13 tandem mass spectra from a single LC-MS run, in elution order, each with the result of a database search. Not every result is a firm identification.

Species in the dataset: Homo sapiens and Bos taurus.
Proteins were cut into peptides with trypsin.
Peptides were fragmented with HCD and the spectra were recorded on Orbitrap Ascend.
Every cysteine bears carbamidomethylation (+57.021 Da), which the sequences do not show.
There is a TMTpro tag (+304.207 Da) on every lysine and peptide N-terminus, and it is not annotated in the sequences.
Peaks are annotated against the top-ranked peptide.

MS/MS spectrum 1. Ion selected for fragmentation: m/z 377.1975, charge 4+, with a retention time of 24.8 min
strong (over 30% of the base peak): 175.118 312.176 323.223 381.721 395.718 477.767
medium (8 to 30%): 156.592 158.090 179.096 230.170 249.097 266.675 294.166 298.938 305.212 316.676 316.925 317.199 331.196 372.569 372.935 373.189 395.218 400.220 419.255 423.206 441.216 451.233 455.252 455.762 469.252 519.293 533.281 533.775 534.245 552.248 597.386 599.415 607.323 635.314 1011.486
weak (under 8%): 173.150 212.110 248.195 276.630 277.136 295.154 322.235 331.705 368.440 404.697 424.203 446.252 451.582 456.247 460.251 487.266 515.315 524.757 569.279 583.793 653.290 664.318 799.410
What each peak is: 156.59 [y2²⁺], 158.09 [y1-NH3], 175.12 [y1], 212.11 [y3-H2O²⁺], 266.68 [b2²⁺], 276.63 [y4-NH3²⁺], 294.17 [y2-H2O], 295.15 [y2-NH3], 305.21 [intact tag], 312.18 [y2], 331.20 [b3²⁺], 372.94 [parent-NH3⁴⁺], 373.19 [parent-NH3⁴⁺ 13C], 395.72 [b4²⁺], 423.21 [y3-H2O], 441.22 [y3], 460.25 [b5-H2O²⁺], 469.25 [b5²⁺], 515.32 [b2-NH3], 524.76 [b6-NH3²⁺], 533.28 [b6²⁺], 552.25 [y4-NH3], 569.28 [y4]
Possible identities: {"AREEFQEHR": "99%"}

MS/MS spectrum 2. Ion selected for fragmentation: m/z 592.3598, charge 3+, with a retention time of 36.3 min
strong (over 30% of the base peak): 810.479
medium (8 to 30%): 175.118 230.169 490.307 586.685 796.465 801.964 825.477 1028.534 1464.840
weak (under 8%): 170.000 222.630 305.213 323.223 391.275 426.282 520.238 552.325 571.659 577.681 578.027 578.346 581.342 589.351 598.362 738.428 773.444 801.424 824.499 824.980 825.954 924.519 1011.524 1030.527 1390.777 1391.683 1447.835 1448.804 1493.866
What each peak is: 175.12 [y1], 305.21 [intact tag], 426.28 [b2²⁺], 490.31 [b3²⁺], 581.34 [y5-NH3], 586.69 [parent-NH3³⁺], 589.35 [b5²⁺], 598.36 [y5], 796.47 [y7], 924.52 [y8]
Possible identities: {"NKQPTPVNIR": "90%"}

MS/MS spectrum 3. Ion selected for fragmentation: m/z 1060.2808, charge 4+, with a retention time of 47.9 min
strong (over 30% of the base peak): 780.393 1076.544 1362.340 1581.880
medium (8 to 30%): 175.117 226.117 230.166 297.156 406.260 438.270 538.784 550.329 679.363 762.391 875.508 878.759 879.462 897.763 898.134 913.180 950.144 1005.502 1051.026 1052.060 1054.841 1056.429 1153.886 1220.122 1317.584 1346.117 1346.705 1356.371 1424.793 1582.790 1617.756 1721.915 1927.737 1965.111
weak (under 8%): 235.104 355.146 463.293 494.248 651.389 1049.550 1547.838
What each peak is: 175.12 [y1], 406.26 [b1], 438.27 [y5²⁺], 463.29 [b2], 679.36 [b4], 762.39 [b5-H2O], 780.39 [b5], 1005.50 [b7], 1054.84 [y30³⁺], 1076.54 [b8], 1617.76 [b32²⁺]
Possible identities: {"TGSETPQAPMSGVGPVSGGPGGFGRGSQGANFEGPNKR": "60%"}

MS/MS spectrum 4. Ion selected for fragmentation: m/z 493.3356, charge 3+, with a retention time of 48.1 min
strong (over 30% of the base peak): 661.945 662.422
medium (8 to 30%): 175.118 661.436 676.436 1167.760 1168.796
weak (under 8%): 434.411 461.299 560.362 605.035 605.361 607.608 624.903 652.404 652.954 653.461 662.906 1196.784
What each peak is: 175.12 [y1], 461.30 [b2], 560.36 [b3]
Possible identities: {"GVVVVIKR": "90%"}

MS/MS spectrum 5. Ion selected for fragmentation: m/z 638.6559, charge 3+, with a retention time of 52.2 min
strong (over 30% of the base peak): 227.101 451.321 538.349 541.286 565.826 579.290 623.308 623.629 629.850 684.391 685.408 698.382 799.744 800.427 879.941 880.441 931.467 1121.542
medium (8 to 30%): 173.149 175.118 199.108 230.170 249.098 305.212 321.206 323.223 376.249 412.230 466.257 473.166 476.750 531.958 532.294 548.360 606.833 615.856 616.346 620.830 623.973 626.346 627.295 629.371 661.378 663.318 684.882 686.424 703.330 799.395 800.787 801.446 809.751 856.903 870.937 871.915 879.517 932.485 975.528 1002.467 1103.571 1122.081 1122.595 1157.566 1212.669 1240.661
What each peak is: 175.12 [y1], 305.21 [intact tag], 376.25 [b1], 412.23 [y6²⁺], 476.75 [y7²⁺], 627.30 [y10²⁺], 661.38 [b4]
Possible identities: {"AIGDGEDEMLFTRR": "90%"}

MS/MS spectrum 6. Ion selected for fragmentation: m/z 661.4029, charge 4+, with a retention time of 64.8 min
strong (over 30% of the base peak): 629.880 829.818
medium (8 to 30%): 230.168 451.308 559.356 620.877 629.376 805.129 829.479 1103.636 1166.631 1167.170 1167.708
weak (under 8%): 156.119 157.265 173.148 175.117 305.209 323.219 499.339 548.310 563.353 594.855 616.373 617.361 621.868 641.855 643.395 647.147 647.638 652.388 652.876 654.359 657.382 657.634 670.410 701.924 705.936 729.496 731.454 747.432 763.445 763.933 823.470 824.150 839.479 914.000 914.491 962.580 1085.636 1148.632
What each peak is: 499.34 [b3²⁺], 559.36 [y4²⁺], 563.35 [b4²⁺], 620.88 [b5²⁺], 643.40 [y6-H2O²⁺], 652.39 [y6²⁺], 670.41 [b6²⁺], 701.92 [y7²⁺], 705.94 [b7²⁺], 763.45 [b8²⁺], 823.47 [y9²⁺]
Possible identities: {"FKLQDVADSFKK": "90%"}

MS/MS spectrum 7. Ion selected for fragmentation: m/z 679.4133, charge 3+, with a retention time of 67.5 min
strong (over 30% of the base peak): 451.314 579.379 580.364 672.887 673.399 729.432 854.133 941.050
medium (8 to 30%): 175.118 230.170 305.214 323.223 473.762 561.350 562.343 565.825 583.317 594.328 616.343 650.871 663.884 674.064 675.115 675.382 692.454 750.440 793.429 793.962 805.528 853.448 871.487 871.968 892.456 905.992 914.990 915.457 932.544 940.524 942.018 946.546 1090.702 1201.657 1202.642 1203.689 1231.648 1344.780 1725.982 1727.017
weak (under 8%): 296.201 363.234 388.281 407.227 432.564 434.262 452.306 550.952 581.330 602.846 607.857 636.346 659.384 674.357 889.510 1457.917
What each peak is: 305.21 [intact tag], 451.31 [y1], 473.76 [b5²⁺], 562.34 [y2-NH3], 565.83 [b7²⁺], 579.38 [y2], 616.34 [b8²⁺], 659.38 [y9-NH3²⁺], 663.88 [b9-H2O²⁺], 672.89 [b9²⁺], 673.40 [parent-H2O³⁺], 692.45 [y3], 729.43 [b10²⁺], 793.96 [y11-NH3²⁺], 805.53 [y4], 1090.70 [y7], 1344.78 [b9]
Possible identities: {"QRLEDLATLIQK": "99%"}

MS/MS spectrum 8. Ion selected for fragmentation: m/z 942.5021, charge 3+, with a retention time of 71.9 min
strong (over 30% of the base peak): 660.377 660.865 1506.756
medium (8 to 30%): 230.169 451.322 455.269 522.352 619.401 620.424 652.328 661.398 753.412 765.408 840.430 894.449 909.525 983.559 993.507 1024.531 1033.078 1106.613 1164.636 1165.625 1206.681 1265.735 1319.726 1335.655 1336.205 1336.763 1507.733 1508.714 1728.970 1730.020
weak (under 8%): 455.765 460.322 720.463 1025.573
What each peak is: 455.27 [y5²⁺], 652.33 [b3], 660.38 [y9²⁺], 753.41 [y11²⁺], 765.41 [b4], 894.45 [b5], 909.53 [y5], 993.51 [b6], 1106.61 [b7], 1506.76 [b11]
Possible identities: {"SMEIEVLVDADPVVDSSQKR": "90%"}

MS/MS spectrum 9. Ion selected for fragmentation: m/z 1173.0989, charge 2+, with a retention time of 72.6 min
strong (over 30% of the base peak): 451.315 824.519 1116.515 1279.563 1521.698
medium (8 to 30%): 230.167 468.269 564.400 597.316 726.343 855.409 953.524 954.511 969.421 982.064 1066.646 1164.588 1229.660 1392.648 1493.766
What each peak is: 451.32 [y1], 468.27 [b1], 564.40 [y2], 597.32 [b2], 824.52 [y4], 855.41 [b4], 1066.65 [y6], 1116.52 [b6], 1164.59 [parent-NH3²⁺], 1279.56 [b7], 1392.65 [b8], 1521.70 [b9]
Possible identities: {"YEEENFYLEPYLK": "99%"}

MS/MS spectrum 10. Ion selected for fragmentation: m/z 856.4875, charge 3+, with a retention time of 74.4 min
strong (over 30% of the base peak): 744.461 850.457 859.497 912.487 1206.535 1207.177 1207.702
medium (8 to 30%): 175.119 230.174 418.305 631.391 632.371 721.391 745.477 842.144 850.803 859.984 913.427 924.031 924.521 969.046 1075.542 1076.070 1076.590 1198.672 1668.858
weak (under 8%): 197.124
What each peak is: 175.12 [y1], 418.31 [b1], 631.39 [y5], 850.46 [b5], 850.80 [parent-NH3³⁺], 859.50 [y7], 912.49 [b11²⁺], 924.03 [y13²⁺], 969.05 [b12²⁺]
Possible identities: {"ITSDEPLTKDDIPVFLR": "90%"}

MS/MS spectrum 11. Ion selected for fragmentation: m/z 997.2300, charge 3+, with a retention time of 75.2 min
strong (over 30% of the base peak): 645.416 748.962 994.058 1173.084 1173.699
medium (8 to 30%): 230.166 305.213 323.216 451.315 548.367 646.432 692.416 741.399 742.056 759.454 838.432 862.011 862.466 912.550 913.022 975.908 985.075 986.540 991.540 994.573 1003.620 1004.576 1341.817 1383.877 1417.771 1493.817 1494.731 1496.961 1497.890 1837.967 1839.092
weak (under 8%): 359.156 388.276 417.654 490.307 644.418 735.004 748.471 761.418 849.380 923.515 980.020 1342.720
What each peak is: 305.21 [intact tag], 323.22 [y3²⁺], 451.32 [y1], 548.37 [y2], 645.42 [y3], 692.42 [b6²⁺], 748.96 [b7²⁺], 759.45 [y4], 862.01 [b9²⁺], 912.55 [b10²⁺], 985.08 [b11-H2O²⁺], 986.54 [y6-NH3], 991.54 [parent-NH3³⁺], 994.06 [b11²⁺], 1493.82 [y10], 1496.96 [b7]
Possible identities: {"YQLEIKIPETYPFNPPK": "99%"}

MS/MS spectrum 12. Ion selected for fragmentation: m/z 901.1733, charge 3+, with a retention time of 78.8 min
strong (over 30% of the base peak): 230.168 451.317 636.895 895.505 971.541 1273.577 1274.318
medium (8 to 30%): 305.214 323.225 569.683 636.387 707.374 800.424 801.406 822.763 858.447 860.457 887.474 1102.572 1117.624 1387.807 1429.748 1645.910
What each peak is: 305.21 [intact tag], 451.32 [y1], 636.39 [y3], 636.90 [y6²⁺], 801.41 [b4], 895.51 [parent-NH3³⁺], 1387.81 [y7], 1429.75 [b10]
Possible identities: {"GFYEGIMLVDGFKGQK": "90%"}

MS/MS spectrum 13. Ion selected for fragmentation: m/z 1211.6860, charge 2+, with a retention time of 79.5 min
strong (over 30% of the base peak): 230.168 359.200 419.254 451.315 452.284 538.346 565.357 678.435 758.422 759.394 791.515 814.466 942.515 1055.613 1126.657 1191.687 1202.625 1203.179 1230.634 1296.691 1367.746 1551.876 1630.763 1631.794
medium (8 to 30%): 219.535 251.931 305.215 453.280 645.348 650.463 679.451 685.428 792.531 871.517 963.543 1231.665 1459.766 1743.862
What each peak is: 359.20 [y3], 419.25 [b1], 645.35 [b3], 758.42 [b4], 759.39 [y7], 871.52 [b5], 1126.66 [b8], 1203.18 [parent-NH3²⁺], 1296.69 [y12], 1367.75 [y13], 1551.88 [y15]
Possible identities: {"NPEILAIAPVLLDALTDPSR": "90%"}